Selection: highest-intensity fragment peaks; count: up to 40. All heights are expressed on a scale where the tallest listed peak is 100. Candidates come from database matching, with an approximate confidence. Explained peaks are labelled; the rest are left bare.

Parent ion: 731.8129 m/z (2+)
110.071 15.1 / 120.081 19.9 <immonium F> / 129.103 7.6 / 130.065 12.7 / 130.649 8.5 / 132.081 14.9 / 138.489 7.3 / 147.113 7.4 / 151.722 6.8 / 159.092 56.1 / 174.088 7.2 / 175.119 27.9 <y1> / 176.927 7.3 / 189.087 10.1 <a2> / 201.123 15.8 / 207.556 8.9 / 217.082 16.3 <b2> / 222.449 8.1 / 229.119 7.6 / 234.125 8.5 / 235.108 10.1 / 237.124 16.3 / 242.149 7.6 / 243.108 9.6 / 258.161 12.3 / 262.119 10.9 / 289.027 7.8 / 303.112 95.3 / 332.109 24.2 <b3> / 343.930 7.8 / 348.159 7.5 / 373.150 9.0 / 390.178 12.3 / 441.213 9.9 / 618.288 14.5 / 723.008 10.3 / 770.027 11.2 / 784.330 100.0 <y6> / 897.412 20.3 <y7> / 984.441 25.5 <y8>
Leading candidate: SEDFSLPAYM(+31.99)DR
Certainty: 0.85
Mods: dioxidation on M10 | Calculated mass: 1461.6082 Da | Cleavages seen: 6 of 11 | Source protein: Cytochrome c oxidase subunit 4 isoform 1, mitochondrial (COX4I1, P13073) | Position in protein: 30-41 | Protein's organism: Homo sapiens | Precursor neutral mass: 1461.611 Da | Residues the ladder does not order: S1-E2, P7-D11

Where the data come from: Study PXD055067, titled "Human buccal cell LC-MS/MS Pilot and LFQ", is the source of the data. Source species: Homo sapiens. The sample: material: buccal epithelial cells; clinical group: healthy control. Protein cleavage by trypsin. Measured on Q Exactive HF-X (HCD).